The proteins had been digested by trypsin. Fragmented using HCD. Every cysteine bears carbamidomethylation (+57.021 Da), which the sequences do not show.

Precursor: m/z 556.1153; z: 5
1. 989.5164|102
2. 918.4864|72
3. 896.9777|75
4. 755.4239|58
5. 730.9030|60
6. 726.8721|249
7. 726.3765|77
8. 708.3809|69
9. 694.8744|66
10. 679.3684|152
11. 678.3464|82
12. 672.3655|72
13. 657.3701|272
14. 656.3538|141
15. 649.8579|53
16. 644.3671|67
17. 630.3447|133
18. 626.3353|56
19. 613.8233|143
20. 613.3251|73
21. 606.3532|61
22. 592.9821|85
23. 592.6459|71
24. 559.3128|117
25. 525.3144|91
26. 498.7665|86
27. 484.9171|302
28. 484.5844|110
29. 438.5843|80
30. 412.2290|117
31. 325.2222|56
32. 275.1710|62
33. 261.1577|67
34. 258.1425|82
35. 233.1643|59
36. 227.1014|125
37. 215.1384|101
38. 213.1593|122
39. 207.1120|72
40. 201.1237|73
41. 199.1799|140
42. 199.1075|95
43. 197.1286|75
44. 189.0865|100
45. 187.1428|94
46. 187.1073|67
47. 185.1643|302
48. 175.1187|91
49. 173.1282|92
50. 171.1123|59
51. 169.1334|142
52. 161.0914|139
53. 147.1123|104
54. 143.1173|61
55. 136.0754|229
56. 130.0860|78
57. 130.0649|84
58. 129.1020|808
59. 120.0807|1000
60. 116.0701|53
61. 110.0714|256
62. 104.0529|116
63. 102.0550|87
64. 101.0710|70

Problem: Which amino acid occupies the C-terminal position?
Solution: K, lysine.

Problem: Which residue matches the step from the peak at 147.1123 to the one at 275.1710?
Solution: Peak-to-peak difference 128.0587; matches glutamine (Q), residue mass 128.0586.

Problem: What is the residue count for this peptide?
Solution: A total of 25 residues.

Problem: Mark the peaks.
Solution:
120.0807	imm. F
129.1020	y1-18
185.1643	internal IV-28
657.3701	y11^2
110.0714	imm. H
136.0754	imm. Y
656.3538	y5
161.0914	internal ST-28
213.1593	internal IV
412.2290	y3
559.3128	y9^2
104.0529	imm. M
147.1123	y1
989.5164	y8
215.1384	b2
189.0865	internal ST
187.1428	a2
525.3144	y4
258.1425	y2-17
438.5843	y11^3
130.0860	y1-17
896.9777	y16^2
197.1286	b2-18
918.4864	y7
101.0710	imm. Q
644.3671	b6
187.1073	internal SV
275.1710	y2
606.3532	b12-18^2
730.9030	y12^2
755.4239	y6
325.2222	b3-18

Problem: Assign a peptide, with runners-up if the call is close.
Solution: LTKDSVKIVGSTSFPVKAYVMLHQK
Estimated probability: 99%
Could also be: none